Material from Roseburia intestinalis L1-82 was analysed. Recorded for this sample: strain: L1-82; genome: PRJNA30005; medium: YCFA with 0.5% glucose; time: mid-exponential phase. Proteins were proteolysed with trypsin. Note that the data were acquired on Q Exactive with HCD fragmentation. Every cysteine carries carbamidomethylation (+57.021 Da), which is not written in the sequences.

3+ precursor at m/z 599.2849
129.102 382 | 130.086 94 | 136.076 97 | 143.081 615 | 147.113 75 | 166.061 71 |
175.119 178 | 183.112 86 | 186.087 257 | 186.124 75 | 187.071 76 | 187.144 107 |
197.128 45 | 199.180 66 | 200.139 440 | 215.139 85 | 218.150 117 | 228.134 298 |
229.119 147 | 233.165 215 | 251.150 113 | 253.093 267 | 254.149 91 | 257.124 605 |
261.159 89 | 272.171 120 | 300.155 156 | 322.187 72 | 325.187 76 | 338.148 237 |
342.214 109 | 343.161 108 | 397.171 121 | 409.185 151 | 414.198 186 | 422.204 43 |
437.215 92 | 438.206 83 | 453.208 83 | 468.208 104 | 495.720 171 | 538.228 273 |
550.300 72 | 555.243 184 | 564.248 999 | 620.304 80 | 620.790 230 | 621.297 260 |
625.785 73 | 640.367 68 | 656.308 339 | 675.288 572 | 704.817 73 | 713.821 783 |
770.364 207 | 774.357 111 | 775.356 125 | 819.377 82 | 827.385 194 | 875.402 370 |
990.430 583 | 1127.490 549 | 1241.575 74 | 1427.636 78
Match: AANLDAIHDTVHEM(+31.99)AR (prob. 90%)
Modifications: dioxidation on M14; Chemical formula: C73H118N24O27S; Calculated mass: 1794.8319 Da; Error: +0.5 ppm; Matched intensity: 78%; Bonds covered: 13 of 15; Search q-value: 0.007; Species: Roseburia intestinalis; Precursor neutral mass: 1794.833 Da
Interpreted peaks:
175.12 → y1
409.19 → y3
538.23 → y4
675.29 → y5
338.15 → y5²⁺
774.36 → y6
875.40 → y7
438.21 → y7²⁺
990.43 → y8
495.72 → y8²⁺
1127.49 → y9
564.25 → y9²⁺
620.79 → y10²⁺
656.31 → y11²⁺
713.82 → y12²⁺
770.36 → y13²⁺
827.39 → y14²⁺
143.08 → b2
257.12 → b3
555.24 → y9-H2O²⁺
704.82 → y12-H2O²⁺
468.21 → b5-NH3
621.30 → b12-NH3²⁺
186.09 → internal AN
187.07 → internal DA
200.14 → internal NL-CO
228.13 → internal NL
229.12 → internal LD
251.15 → internal IH
253.09 → internal HD
300.16 → internal LDA
322.19 → internal AIH
343.16 → internal NLD
414.20 → internal ANLD
437.22 → internal DAIH
453.21 → internal HDTV